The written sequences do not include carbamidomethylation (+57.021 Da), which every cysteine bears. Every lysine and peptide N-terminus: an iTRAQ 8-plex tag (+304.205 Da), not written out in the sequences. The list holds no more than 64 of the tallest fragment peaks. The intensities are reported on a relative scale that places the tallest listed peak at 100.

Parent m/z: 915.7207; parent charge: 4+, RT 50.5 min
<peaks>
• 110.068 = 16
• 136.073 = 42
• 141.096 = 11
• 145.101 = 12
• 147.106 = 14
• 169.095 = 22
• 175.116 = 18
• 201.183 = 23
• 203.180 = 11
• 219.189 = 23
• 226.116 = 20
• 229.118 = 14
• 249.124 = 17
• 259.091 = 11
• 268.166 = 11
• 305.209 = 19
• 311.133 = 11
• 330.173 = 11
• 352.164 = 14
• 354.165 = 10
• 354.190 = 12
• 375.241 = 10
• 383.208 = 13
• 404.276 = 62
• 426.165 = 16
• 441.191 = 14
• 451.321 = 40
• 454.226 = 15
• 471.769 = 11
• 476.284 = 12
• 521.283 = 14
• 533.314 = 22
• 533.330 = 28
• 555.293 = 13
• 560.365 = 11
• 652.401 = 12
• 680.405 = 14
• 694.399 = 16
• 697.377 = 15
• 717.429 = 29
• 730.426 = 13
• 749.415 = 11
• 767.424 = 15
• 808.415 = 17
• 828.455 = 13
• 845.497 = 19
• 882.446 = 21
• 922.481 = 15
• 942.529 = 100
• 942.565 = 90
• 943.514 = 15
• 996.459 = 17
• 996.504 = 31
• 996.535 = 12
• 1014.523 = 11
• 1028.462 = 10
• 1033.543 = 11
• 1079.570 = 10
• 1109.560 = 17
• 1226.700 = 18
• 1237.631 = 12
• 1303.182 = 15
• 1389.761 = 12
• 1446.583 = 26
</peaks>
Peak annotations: y1 +R 175.116, y3 +TV 375.241, y4 +T 476.284, y6 +QL 717.429, y7 +Q 845.497, y8 +P 942.529, y8²⁺ 471.769, y11 +GNI 1226.700, y12 +Y 1389.761, b1 +V 404.276, b2 +E 533.330, b3 +F 680.405, b4 +S 767.424, b16²⁺ 1079.570, b20²⁺ 1303.182, y7-NH3 828.455, y18-NH3²⁺ 1033.543, b4-H2O 749.415, b19-NH3²⁺ 1237.631, a3 652.401, Y immonium 136.073
First choice: VEFSNNLQILDLSHNEIYGNIPQQLTTVR, confident, 99%
PTMs: only the fixed ones | Calculated monoisotopic mass: 3658.9262 Da | Bonds covered: 14 of 28 | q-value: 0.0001 | Protein match: Leucine-rich repeat-containing N-terminal plant-type domain-containing protein (Ahy_B03g062141, A0A444ZT34) | Taxon: Arachis hypogaea | Neutral mass: 3658.854 Da

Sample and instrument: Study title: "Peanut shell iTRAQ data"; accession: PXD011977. Sample source (organism): Arachis hypogaea. Recorded for this sample: run type: fraction series; material: shell; extract: high-pH reversed-phase peptide fraction; itraq channels: mixed treatment conditions. The peptides come from proteins digested with trypsin. MS used: TripleTOF 5600.